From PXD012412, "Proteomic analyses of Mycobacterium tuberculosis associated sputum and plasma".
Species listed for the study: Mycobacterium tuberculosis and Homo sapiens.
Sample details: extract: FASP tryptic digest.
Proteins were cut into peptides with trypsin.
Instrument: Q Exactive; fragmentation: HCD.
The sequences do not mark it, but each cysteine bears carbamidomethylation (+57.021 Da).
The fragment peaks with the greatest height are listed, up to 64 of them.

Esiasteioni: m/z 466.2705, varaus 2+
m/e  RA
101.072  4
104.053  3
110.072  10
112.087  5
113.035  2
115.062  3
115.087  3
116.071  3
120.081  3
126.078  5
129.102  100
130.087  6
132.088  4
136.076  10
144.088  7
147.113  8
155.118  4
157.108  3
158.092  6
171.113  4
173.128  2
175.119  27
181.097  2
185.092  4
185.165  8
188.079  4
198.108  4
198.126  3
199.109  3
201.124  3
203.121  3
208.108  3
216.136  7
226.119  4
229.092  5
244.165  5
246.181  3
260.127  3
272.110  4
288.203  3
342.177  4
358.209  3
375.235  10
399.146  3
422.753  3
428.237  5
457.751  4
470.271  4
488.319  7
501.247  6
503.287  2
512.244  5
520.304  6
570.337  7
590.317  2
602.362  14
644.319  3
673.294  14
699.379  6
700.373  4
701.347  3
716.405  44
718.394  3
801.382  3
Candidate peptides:
* KSNTIVNR - tentative
Measured neutral mass: 930.526 Da
Fragment ions:
716.405: y6
175.119: y1
602.362: y5
216.136: b2
158.092: y1-NH3
699.379: y6-NH3
112.087: imm(R-NH3)
457.751: p-NH3²⁺
199.109: b2-NH3
157.108: y1-H2O
198.126: b2-H2O